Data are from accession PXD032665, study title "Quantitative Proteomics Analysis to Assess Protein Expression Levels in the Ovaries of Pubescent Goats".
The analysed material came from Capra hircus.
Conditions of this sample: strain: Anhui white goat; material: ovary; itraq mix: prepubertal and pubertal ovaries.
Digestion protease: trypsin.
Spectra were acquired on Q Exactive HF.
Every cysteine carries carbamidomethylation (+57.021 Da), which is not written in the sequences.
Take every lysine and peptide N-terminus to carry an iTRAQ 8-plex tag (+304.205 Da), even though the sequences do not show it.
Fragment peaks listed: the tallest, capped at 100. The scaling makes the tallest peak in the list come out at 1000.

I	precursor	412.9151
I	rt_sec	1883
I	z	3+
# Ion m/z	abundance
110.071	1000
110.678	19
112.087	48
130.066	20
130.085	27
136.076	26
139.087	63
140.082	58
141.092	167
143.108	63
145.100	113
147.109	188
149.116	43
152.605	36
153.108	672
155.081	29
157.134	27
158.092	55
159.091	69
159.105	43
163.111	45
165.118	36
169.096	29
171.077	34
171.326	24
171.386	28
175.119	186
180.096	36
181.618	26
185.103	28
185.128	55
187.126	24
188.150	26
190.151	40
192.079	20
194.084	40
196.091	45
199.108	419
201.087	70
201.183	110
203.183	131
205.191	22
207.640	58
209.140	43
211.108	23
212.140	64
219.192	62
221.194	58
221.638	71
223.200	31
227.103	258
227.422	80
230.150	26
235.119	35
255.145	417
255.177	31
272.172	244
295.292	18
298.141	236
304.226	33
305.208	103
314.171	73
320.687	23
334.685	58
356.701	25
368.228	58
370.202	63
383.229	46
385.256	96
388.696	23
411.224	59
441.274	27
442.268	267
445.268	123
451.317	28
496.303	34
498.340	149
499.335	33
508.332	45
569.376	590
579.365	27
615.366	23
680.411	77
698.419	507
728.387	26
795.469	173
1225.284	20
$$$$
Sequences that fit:
- HPEALLPR (confidence 99%)
Theoretical neutral mass: 1235.7293 Da
Intensity explained: 60%
Bond coverage: 7 of 7
Observed mass: 1235.723 Da
Annotated peaks:
110.071: imm. H
112.087: imm. R-17
157.134: internal AL-28
158.092: y1-17
175.119: y1
185.128: internal AL
199.108: internal PE-28
201.087: internal EA
221.638: b1^2
227.103: internal PE
255.145: y2-17
272.172: y2
298.141: internal PEA
314.171: internal EAL
334.685: b3^2
368.228: y3-17
370.202: b4^2
385.256: y3
411.224: internal PEAL
442.268: b1
498.340: y4
569.376: y5
680.411: y6-18
698.419: y6
795.469: y7